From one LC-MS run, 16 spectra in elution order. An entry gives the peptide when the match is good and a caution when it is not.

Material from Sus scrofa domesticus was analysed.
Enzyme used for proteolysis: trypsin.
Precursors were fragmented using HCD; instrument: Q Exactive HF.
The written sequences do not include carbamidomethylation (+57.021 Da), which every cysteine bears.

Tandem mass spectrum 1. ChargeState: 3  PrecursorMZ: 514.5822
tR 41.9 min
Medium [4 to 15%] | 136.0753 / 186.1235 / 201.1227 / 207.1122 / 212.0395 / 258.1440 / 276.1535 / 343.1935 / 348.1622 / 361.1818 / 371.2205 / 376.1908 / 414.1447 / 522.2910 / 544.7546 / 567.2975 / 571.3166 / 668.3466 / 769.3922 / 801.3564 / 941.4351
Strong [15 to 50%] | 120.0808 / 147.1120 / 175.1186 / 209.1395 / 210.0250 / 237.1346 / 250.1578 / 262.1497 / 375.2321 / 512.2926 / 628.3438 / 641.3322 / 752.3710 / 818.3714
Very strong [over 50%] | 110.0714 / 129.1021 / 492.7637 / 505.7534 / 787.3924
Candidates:
1) HVESFGDQEHISR picked at isotope +1 [probable, 90%]
Modified residues: none | Residues whose order the peaks leave open: H1-V2, E3-S4, G6-D7
Peak labels:
- 175.1186: y1
- 262.1497: y2
- 375.2321: y3
- 512.2926: y4
- 641.3322: y5
- 769.3922: y6
- 941.4351: y8
- 544.7546: y9^2
- 237.1346: b2
- 752.3710: y6-NH3
- 376.1908: y6-H2O^2
- 348.1622: b3-H2O
- 209.1395: a2
- 110.0714: imm(H)
- 120.0808: imm(F)

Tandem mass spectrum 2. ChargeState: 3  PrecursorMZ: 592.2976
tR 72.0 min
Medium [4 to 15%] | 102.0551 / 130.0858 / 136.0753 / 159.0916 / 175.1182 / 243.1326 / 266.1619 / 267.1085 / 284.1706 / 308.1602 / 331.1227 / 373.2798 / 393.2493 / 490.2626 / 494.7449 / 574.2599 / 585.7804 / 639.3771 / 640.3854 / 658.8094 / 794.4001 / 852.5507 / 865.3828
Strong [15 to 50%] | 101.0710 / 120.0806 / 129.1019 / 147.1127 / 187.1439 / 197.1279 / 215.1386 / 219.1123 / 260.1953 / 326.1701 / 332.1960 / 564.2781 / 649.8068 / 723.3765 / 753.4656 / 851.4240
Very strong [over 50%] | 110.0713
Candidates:
1) ELTLEQAHGYAVENAK picked at isotope +2 [probable, 90%]
Modified residues: none | Residues whose order the peaks leave open: E1-L2, T3-L4, E5-A7, Y10-E13, N14-A15
Peak labels:
- 147.1127: y1
- 332.1960: y3
- 794.4001: y7
- 851.4240: y8
- 494.7449: y9^2
- 658.8094: y12^2
- 243.1326: b2
- 129.1019: y1-H2O
- 130.0858: y1-NH3
- 585.7804: y11-NH3^2
- 649.8068: y12-H2O^2
- 326.1701: b3-H2O
- 102.0551: a1
- 215.1386: a2
- 101.0710: imm(Q)
- 110.0713: imm(H)
- 136.0753: imm(Y)

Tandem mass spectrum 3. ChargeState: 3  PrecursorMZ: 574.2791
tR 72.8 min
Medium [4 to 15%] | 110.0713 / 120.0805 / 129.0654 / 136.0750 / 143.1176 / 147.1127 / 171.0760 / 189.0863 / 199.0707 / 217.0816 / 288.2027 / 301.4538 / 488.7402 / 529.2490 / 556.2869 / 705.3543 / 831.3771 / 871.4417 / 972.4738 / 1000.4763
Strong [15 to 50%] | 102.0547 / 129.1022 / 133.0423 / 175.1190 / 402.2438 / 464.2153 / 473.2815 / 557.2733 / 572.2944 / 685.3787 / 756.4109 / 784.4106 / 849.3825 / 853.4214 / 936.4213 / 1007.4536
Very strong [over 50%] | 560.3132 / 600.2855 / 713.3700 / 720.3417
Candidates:
1) REWGALASECSANLR picked at isotope +1 [confident, 99%]
Modified residues: only the fixed ones | Residues whose order the peaks leave open: R1-G4
Peak labels:
- 175.1190: y1
- 288.2027: y2
- 402.2438: y3
- 473.2815: y4
- 560.3132: y5
- 720.3417: y6
- 849.3825: y7
- 936.4213: y8
- 1007.4536: y9
- 529.2490: b4
- 600.2855: b5
- 713.3700: b6
- 784.4106: b7
- 871.4417: b8
- 1000.4763: b9
- 831.3771: y7-H2O
- 853.4214: b8-H2O
- 572.2944: a5
- 685.3787: a6
- 756.4109: a7
- 129.0654: internal GA
- 189.0863: internal SE-CO
- 199.0707: internal SE-H2O
- 217.0816: internal SE
- 102.0547: imm(E)
- 133.0423: imm(C(cam))

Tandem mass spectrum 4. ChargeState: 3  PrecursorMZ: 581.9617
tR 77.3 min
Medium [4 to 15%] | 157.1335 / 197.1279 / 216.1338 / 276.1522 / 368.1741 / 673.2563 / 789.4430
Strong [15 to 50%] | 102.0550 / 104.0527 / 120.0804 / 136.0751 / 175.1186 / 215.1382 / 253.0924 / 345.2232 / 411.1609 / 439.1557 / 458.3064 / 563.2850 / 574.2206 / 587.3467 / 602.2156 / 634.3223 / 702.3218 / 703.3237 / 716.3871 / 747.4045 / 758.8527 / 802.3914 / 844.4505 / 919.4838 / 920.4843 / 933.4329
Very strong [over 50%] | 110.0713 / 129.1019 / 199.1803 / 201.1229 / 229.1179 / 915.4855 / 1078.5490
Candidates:
1) LIADDHYAQEEIAVR picked at isotope +1 [confident, 99%]
Modified residues: none | Residues whose order the peaks leave open: A3-H6, A13-V14
Peak labels:
- 175.1186: y1
- 345.2232: y3
- 458.3064: y4
- 587.3467: y5
- 716.3871: y6
- 844.4505: y7
- 915.4855: y8
- 1078.5490: y9
- 758.8527: y13^2
- 199.1803: a2
- 253.0924: internal DH
- 439.1557: internal ADDH
- 102.0550: imm(E)
- 110.0713: imm(H)
- 136.0751: imm(Y)

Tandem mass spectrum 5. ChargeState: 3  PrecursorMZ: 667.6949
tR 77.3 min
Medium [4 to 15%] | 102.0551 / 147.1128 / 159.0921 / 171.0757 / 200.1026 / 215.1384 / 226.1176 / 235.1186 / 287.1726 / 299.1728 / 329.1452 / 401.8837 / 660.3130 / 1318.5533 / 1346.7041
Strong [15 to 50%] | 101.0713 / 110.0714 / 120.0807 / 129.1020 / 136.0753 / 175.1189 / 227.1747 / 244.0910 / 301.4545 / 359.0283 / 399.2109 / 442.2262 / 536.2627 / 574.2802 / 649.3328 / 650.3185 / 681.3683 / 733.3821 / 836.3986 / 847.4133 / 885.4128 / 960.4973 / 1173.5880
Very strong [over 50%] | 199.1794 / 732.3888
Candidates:
1) LLEAQVATGGVIDPVHSHR picked at isotope +2 [probable, 90%]
Modified residues: none | Residues whose order the peaks leave open: E3-V11, P14-V15, S17-H18
Peak labels:
- 175.1189: y1
- 399.2109: y3
- 536.2627: y4
- 732.3888: y6
- 847.4133: y7
- 960.4973: y8
- 227.1747: b2
- 199.1794: a2
- 200.1026: internal AQ
- 299.1728: internal AQV
- 329.1452: internal EAQ
- 442.2262: internal LEAQ
- 101.0713: imm(Q)
- 102.0551: imm(E)
- 110.0714: imm(H)

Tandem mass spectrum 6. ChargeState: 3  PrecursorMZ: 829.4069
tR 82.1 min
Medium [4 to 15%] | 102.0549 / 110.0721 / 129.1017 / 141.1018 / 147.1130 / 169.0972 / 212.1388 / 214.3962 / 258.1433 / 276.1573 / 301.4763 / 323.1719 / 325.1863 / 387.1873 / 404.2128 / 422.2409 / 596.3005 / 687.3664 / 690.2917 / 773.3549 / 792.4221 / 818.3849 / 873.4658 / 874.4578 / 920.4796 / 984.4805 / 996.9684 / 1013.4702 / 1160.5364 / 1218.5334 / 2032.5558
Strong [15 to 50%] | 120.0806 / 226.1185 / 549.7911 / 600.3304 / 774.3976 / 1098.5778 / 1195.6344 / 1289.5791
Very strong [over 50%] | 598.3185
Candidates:
1) APSSEKPQGMFEPPQVSSPVQEK picked at isotope +2 [confident, 99%]
Modified residues: none | Residues whose order the peaks leave open: A1-P2, S3-M10, P14-Q15, P19-V20
Peak labels:
- 147.1130: y1
- 276.1573: y2
- 404.2128: y3
- 600.3304: y5
- 687.3664: y6
- 774.3976: y7
- 873.4658: y8
- 1098.5778: y10
- 549.7911: y10^2
- 1195.6344: y11
- 598.3185: y11^2
- 169.0972: b2
- 1013.4702: b10
- 1160.5364: b11
- 1289.5791: b12
- 129.1017: y1-H2O
- 258.1433: y2-H2O
- 387.1873: y3-NH3
- 141.1018: a2
- 226.1185: internal PQ
- 323.1719: internal PPQ
- 325.1863: internal PQV
- 422.2409: internal PPQV
- 596.3005: internal PPQVSS
- 690.2917: internal PQGMFE
- 102.0549: imm(E)
- 120.0806: imm(F)

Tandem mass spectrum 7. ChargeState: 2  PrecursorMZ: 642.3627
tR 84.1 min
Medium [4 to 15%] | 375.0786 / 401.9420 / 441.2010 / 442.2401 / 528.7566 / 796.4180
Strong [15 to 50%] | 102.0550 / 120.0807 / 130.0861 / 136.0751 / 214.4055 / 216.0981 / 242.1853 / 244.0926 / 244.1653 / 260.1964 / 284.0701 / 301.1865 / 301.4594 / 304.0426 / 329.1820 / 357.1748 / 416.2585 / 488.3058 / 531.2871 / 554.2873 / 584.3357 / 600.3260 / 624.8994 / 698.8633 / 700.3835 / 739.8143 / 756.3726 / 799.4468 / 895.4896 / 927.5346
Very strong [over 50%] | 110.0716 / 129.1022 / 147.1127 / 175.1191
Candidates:
1) GGEIKVPDVELK [confident, 99%]
Modified residues: none | Precursor error: -1.9 ppm | Cleavage: one end was not made by the enzyme | Residues whose order the peaks leave open: G1-E3, P7-D8
Peak labels:
- 147.1127: y1
- 260.1964: y2
- 488.3058: y4
- 700.3835: y6
- 799.4468: y7
- 927.5346: y8
- 244.0926: b3
- 357.1748: b4
- 584.3357: b6
- 796.4180: b8
- 895.4896: b9
- 129.1022: y1-H2O
- 130.0861: y1-NH3
- 242.1853: y2-H2O
- 216.0981: a3
- 329.1820: a4
- 102.0550: imm(E)

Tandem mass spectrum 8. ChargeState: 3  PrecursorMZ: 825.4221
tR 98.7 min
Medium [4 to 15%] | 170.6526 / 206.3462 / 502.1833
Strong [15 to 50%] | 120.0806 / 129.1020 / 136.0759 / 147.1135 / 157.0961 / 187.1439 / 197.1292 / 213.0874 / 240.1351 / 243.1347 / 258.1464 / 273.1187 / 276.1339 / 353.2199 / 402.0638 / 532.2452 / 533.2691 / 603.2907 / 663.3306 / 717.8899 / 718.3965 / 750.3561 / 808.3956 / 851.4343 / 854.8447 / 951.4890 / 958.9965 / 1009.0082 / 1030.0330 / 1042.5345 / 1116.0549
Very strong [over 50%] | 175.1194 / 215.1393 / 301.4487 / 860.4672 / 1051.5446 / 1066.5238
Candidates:
1) ELVDDSINNVRKDDPMLLSSGR picked at isotope +1 [probable, 90%]
Modified residues: none | Protein's organism: Sus scrofa | Residues whose order the peaks leave open: E1-L2, S6-I7, N8-D14, P15-G21
Peak labels:
- 175.1194: y1
- 860.4672: y8
- 851.4343: y15^2
- 951.4890: y17^2
- 1009.0082: y18^2
- 1066.5238: y19^2
- 1116.0549: y20^2
- 243.1347: b2
- 215.1393: a2

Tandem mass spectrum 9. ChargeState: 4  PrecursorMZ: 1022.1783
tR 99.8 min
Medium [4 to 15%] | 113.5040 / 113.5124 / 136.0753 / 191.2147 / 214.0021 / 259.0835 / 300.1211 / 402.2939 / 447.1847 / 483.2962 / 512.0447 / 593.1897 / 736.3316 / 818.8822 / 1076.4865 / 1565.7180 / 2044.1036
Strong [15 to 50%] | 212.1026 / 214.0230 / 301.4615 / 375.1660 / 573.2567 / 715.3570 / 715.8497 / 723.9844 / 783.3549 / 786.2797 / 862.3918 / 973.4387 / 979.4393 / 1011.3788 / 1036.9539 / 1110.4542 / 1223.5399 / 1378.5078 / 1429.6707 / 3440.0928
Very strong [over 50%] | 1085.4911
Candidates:
1) DGPMCFQDNQGGAPNYYPN[Deamidated]SFSAPEQTHSALEHCTR picked at isotope +1 [probable, 90%]
Modified residues: deamidation on N19 | Residues whose order the peaks leave open: D1-A13, P14-Y17, S20-F21, P24-H28, S29-E32, H33-R36
Peak labels:
- 573.2567: y4
- 973.4387: y8
- 1565.7180: y13
- 783.3549: y13^2
- 818.8822: y14^2
- 862.3918: y15^2
- 979.4393: y17^2
- 1036.9539: y18^2
- 1085.4911: y19^2
- 723.9844: y19^3
- 1378.5078: b13
- 1076.4865: y19-H2O^2
- 375.1660: internal PNY
- 447.1847: internal PN[Deamidated]SF
- 136.0753: imm(Y)

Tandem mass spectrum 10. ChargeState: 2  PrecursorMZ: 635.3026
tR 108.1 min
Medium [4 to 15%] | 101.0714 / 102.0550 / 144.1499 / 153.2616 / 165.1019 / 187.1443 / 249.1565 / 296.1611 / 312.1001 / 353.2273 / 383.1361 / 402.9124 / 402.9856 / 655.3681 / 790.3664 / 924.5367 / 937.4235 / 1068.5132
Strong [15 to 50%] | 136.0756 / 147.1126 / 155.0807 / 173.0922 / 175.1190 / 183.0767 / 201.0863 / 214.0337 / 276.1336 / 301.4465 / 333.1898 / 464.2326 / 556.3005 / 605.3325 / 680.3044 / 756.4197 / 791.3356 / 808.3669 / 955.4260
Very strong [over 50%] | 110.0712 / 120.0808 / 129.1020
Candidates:
1) EAIFQDTMWK picked at isotope +1 [confident, 99%]
Modified residues: none | Protein's organism: Sus scrofa | Residues whose order the peaks leave open: E1-A2, D6-T7
Peak labels:
- 147.1126: y1
- 333.1898: y2
- 464.2326: y3
- 680.3044: y5
- 808.3669: y6
- 955.4260: y7
- 1068.5132: y8
- 201.0863: b2
- 129.1020: y1-H2O
- 790.3664: y6-H2O
- 791.3356: y6-NH3
- 937.4235: y7-H2O
- 183.0767: b2-H2O
- 296.1611: b3-H2O
- 102.0550: a1
- 173.0922: a2
- 276.1336: internal FQ
- 101.0714: imm(Q)
- 120.0808: imm(F)

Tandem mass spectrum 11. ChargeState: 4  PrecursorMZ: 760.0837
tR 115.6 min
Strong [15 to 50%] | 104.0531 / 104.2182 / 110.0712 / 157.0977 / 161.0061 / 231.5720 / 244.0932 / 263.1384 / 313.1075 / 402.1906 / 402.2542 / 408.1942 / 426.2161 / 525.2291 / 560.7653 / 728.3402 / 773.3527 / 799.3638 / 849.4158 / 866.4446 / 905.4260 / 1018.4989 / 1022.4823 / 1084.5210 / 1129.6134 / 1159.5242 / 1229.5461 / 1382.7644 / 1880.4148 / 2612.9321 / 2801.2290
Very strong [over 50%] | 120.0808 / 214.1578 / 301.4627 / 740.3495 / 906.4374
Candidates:
1) VGEGMNMGSDFDVFAHITNNTAEEHTGR picked at isotope +1 [likely, 75%]
2) VGEGMN[Deamidated]MGSDFDVFAHITNNTAEEHTGR [unlikely, 15%]
Protein's organism: Sus scrofa
Peak labels, taking the likeliest candidate:
- 728.3402: y6
- 799.3638: y7
- 1229.5461: y11
- 740.3495: y13^2
- 849.4158: y15^2
- 1159.5242: y21^2
- 773.3527: y21^3
- 157.0977: b2
- 244.0932: internal GEG
- 104.0531: imm(M)
- 110.0712: imm(H)
- 120.0808: imm(F)

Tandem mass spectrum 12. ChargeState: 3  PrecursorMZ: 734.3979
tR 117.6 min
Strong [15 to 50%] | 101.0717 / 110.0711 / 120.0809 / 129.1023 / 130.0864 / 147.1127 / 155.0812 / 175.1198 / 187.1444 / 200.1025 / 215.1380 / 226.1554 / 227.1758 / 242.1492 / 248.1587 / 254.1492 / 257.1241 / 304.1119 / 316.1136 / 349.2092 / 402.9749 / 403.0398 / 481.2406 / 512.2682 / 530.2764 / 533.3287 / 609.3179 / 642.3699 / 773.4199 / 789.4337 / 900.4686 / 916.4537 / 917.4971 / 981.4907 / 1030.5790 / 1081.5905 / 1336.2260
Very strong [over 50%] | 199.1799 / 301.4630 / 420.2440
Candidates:
1) LLSDTIASDPGVLQQQLATTK picked at isotope +2 [confident, 99%]
Modified residues: none | Residues whose order the peaks leave open: S3-T5, I6-D9, P10-V12
Peak labels:
- 147.1127: y1
- 248.1587: y2
- 349.2092: y3
- 420.2440: y4
- 533.3287: y5
- 789.4337: y7
- 917.4971: y8
- 1030.5790: y9
- 642.3699: y12^2
- 227.1758: b2
- 530.2764: b5
- 916.4537: b9
- 129.1023: y1-H2O
- 130.0864: y1-NH3
- 900.4686: y8-NH3
- 512.2682: b5-H2O
- 199.1799: a2
- 155.0812: internal PG
- 187.1444: internal TI-CO
- 215.1380: internal TI
- 242.1492: internal LQ
- 254.1492: internal PGV
- 257.1241: internal QQ
- 304.1119: internal SDT
- 101.0717: imm(Q)

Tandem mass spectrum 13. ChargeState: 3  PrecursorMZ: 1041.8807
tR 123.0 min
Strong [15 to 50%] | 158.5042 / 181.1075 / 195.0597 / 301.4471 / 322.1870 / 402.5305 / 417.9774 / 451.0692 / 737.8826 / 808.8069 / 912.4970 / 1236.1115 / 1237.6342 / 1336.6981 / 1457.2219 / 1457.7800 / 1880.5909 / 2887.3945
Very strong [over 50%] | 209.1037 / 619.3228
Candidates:
1) AHLESLGLSRPSPQ[Deamidated]PLAEPPMPGLPEFPR picked at isotope +2 [unlikely, 35%]
2) AHLESLGLSRPSPQPLAEPPMPGLPEFPR picked at isotope +3 [unlikely, 25%]
3) something unlisted [possible, 40%]
Peak labels, taking the likeliest candidate:
- 912.4970: y8
- 1237.6342: y11
- 619.3228: y11^2
- 209.1037: b2
- 322.1870: b3
- 737.8826: b14^2
- 181.1075: a2

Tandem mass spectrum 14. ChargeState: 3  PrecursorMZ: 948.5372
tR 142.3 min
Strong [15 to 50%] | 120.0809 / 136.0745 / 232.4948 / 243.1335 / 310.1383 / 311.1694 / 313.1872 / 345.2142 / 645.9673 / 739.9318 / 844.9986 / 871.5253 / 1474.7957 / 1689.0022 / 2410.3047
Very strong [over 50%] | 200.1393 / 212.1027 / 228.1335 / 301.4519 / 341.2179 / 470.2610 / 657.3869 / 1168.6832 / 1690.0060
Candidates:
1) NLLEISGPETVPLPNVPSITLPSKPTK picked at isotope +2 [probable, 90%]
Modified residues: none | Protein's organism: Sus scrofa | Residues whose order the peaks leave open: N1-L2, I5-V11, P12-L13, P14-V16, P17-I19, T20-L21, P22-K24, P25-K27
Peak labels:
- 345.2142: y3
- 657.3869: y6
- 871.5253: y8
- 1168.6832: y11
- 739.9318: y14^2
- 1689.0022: y16
- 844.9986: y16^2
- 228.1335: b2
- 341.2179: b3
- 470.2610: b4
- 200.1393: a2
- 212.1027: internal PN
- 243.1335: internal LE
- 311.1694: internal PNV
- 313.1872: internal PSK
- 1690.0060: y16 iso1

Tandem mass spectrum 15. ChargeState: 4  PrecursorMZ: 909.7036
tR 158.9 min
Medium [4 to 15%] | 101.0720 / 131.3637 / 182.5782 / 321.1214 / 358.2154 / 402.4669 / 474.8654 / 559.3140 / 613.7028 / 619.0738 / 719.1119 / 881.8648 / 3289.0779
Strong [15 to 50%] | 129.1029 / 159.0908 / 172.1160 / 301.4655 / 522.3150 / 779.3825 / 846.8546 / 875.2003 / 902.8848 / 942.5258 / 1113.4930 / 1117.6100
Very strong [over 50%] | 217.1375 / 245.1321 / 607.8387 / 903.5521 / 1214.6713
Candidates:
1) MLLADQDQSWKEEVVTMETWPPLKPSCLFR picked at isotope +1 [possible, 60%]
2) something unlisted [possible, 40%]
Peak labels:
- 779.3825: y6
- 1117.6100: y9
- 559.3140: y9^2
- 1214.6713: y10
- 607.8387: y10^2
- 245.1321: b2
- 358.2154: b3
- 217.1375: a2
- 101.0720: imm(Q)
- 159.0908: imm(W)

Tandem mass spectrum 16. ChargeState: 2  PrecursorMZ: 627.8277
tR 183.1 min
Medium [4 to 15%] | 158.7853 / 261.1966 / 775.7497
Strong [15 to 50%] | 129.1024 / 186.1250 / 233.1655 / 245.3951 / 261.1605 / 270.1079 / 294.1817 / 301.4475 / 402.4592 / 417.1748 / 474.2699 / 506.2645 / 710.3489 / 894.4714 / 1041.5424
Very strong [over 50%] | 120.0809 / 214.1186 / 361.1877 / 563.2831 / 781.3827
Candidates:
1) [Carbamyl]-GIFLAFGPDFK [probable, 85%]
2) something unlisted [unlikely, 15%]
Modified residues: carbamylation on the N-terminus | Precursor error: -2.9 ppm | Residues whose order the peaks leave open: G1-I2, P8-D9, F10-K11
Peak labels:
- 294.1817: y2
- 506.2645: y4
- 563.2831: y5
- 710.3489: y6
- 781.3827: y7
- 894.4714: y8
- 1041.5424: y9
- 214.1186: b2
- 361.1877: b3
- 474.2699: b4
- 129.1024: y1-H2O
- 186.1250: a2
- 233.1655: internal IF-CO
- 261.1605: internal IF
- 270.1079: internal GPD
- 417.1748: internal FGPD
- 120.0809: imm(F)